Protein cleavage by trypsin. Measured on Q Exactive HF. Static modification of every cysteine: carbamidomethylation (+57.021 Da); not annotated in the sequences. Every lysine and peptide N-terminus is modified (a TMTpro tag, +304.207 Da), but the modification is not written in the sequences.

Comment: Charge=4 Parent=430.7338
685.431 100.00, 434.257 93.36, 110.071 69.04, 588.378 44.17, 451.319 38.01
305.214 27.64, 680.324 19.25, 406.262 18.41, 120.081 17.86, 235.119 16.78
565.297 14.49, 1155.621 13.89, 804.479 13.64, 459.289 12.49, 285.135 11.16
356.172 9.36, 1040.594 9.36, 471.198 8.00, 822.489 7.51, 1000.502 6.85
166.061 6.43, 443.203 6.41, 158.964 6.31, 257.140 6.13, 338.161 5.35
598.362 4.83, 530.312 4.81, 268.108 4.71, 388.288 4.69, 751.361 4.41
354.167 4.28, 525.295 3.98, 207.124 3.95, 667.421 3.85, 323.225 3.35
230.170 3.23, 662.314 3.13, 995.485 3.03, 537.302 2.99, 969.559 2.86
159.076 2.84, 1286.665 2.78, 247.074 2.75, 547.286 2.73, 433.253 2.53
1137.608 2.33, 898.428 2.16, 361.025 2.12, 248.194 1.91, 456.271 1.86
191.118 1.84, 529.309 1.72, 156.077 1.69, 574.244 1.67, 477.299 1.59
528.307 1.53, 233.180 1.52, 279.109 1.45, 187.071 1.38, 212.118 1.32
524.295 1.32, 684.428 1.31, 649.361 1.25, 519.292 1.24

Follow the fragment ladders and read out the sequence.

For the precursor at m/z 430.7338 in charge state 4+, the neutral mass is 1718.906 Da.

The y series is read from the C-terminus and starts from water plus a proton (19.018):
y1 451.319: +432.301 = K(+304.21)
y2 588.378: +137.059 = H
y3 685.431: +97.053 = P
y4 822.489: +137.058 = H
y5 969.559: +147.070 = F
y6 1040.594: +71.035 = A
y7 1155.621: +115.027 = D
y8 1286.665: +131.044 = M
What remains between the final y ion and the whole peptide (MH+)? 433.25 = E with the terminal +304.21

The b ladder begins at 1.007 (a proton) and is read from the N-terminus:
b1 434.257: +433.250 = E with the terminal +304.21
b2 565.297: +131.040 = M
b3 680.324: +115.027 = D
b4 751.361: +71.037 = A
b5 898.428: +147.067 = F

The peptide matched here is EMDAFHPHK; its mass is calculated as 1718.906 Da.

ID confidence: 0.99
Assigned peaks: imm. H at 110.071, imm. F at 120.081, internal DA-CO at 159.076, internal DA at 187.071, internal HP-CO at 207.124, internal HP at 235.119, internal MD at 247.074, internal FH-CO at 257.140, internal FH at 285.135, cleaved tag at 305.214, internal AFH at 356.172, a1 at 406.262, b1 at 434.257, y1 at 451.319, internal DAFH at 471.198, a2 at 537.302, b2-H2O at 547.286, b2 at 565.297, y2 at 588.378, b3-H2O at 662.314, y3-H2O at 667.421, b3 at 680.324, y3 at 685.431, b4 at 751.361, y4-H2O at 804.479, y4 at 822.489, b5 at 898.428, y5 at 969.559, y6 at 1040.594, y7-H2O at 1137.608, y7 at 1155.621, y8 at 1286.665